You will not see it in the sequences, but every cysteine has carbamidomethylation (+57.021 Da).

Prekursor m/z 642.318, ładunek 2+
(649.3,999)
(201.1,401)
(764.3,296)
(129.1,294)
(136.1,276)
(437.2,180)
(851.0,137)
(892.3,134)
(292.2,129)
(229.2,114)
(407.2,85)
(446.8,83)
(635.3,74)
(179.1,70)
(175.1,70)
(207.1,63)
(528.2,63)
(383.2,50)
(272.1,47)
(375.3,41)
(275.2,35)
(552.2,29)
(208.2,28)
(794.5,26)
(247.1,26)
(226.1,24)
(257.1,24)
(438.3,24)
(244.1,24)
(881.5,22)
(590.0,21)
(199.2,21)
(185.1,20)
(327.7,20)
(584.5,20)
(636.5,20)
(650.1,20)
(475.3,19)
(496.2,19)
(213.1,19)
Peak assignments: y_1 at 175.1, y_3 at 437.2, y_4 at 552.2, y_5 at 649.3, y_6 at 764.3, y_7 at 892.3, y_7²⁺ at 446.8, y_8²⁺ at 528.2, b_2 at 229.2, b_5 at 635.3, y_2-NH3 at 257.1, a_2 at 201.1, imm Y at 136.1, y_3+i at 438.3, b_5+i at 636.5
Candidates:
1) DIYKDPDYVR [99%]
Modifications: none; Formula: C58H86N14O19; Calculated mass: 1282.6194 Da; Explained intensity: 69%; Bond coverage: 7 of 9; Residues the ladder does not order: D1-I2, Y8-V9

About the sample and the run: Spectral libraries for DIA and PRM assays of viral proteins were also generated. Proteolysis: trypsin. The instrument used was Orbitrap Fusion Lumos. Fragments were measured at unit resolution, so match them within 0.5 m/z.